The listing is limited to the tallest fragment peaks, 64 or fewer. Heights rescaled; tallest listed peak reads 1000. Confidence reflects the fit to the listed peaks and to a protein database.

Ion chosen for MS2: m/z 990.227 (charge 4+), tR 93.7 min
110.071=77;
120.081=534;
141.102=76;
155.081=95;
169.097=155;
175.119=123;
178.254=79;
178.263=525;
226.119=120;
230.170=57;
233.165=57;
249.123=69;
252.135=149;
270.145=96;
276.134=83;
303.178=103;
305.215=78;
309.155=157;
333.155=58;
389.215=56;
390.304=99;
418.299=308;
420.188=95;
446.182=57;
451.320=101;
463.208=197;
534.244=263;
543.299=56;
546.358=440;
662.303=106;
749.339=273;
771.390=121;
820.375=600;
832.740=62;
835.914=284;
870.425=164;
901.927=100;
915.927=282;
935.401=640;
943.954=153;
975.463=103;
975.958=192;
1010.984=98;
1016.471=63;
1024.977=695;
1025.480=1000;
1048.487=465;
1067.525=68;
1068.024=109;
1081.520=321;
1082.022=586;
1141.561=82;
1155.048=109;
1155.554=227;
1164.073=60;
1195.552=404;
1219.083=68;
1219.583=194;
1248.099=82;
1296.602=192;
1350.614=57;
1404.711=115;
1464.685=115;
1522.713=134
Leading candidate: [+304.2071]-LQPTGSQC[+57.0215]VEHEC[+57.0215]FALFQGPATFLDASQAC[+57.0215]QR 99%
PTMs: a TMTpro tag on the N-terminus, carbamidomethylation on C8, carbamidomethylation on C13 and carbamidomethylation on C30 | Calculated mass: 3956.8569 Da | Share of listed intensity explained: 80% | Cleavages seen: 22 of 31 | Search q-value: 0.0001 | Observed mass: 3956.879 Da
Peak annotations:
110.071=77 (immonium H);
120.081=534 (immonium F);
141.102=76 (PA-CO internal);
155.081=95 (GP internal);
169.097=155 (PA internal);
175.119=123 (y1);
178.254=79 (n/a);
178.263=525 (n/a);
226.119=120 (QP internal);
230.170=57 (n/a);
233.165=57 (n/a);
249.123=69 (TF internal);
252.135=149 (PAT-H2O internal);
270.145=96 (PAT internal);
276.134=83 (FQ internal);
303.178=103 (y2);
305.215=78 (intact tag);
309.155=157 (n/a);
333.155=58 (FQG internal);
389.215=56 (LFQ internal);
390.304=99 (a1);
418.299=308 (b1);
420.188=95 (n/a);
446.182=57 (y3-NH3);
451.320=101 (n/a);
463.208=197 (y3);
534.244=263 (y4);
543.299=56 (n/a);
546.358=440 (b2);
662.303=106 (y5);
749.339=273 (y6);
771.390=121 (b11++);
820.375=600 (y7);
832.740=62 (n/a);
835.914=284 (b12++);
870.425=164 (n/a);
901.927=100 (n/a);
915.927=282 (b13++);
935.401=640 (y8);
943.954=153 (n/a);
975.463=103 (n/a);
975.958=192 (n/a);
1010.984=98 (n/a);
1016.471=63 (b15-NH3++);
1024.977=695 (b15++);
1025.480=1000 (b15++ isotope);
1048.487=465 (y9);
1067.525=68 (n/a);
1068.024=109 (n/a);
1081.520=321 (b16++);
1082.022=586 (b16++ isotope);
1141.561=82 (n/a);
1155.048=109 (b17++);
1155.554=227 (b17++ isotope);
1164.073=60 (n/a);
1195.552=404 (y10);
1219.083=68 (b18++);
1219.583=194 (b18++ isotope);
1248.099=82 (n/a);
1296.602=192 (y11);
1350.614=57 (y12-NH3);
1404.711=115 (b10);
1464.685=115 (y13);
1522.713=134 (n/a)

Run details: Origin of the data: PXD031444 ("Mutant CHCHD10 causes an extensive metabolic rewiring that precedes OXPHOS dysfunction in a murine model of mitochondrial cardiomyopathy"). The sample was prepared from Mus musculus. The sample: material: heart. Proteins were subjected to digestion with trypsin. For these measurements the instrument was Orbitrap Fusion Lumos and fragmentation was done by HCD.